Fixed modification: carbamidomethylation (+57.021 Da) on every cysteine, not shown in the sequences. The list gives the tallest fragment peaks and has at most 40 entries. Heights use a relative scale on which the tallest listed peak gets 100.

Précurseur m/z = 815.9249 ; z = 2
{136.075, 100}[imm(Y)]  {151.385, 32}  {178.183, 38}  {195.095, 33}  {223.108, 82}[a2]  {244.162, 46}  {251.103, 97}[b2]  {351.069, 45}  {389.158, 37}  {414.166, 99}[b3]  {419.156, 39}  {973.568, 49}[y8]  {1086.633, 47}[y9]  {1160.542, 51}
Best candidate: SYYMLQEILETIK
Reliability: 0.90
Molecular formula: C75H119N15O23S | Precursor mass error: +1.7 ppm | Explained intensity: 60% | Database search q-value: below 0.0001 | Organism: Saccharomyces cerevisiae

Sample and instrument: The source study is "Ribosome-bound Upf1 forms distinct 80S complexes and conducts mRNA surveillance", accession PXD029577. Taxon: Saccharomyces cerevisiae. RNase I-digested lysates; anti-FLAG immunopurification of ribosomes; sucrose cushion pelleting; short SDS-PAGE, in-gel trypsin digestion; nanoLC C18 reversed-phase, 60 min gradient; data-dependent HCD MS/MS on Orbitrap Fusion Lumos or Q Exactive. The sample: method: Orbitrap Fusion Lumos, C-terminal FLAG tag dataset. Enzyme used for proteolysis: trypsin.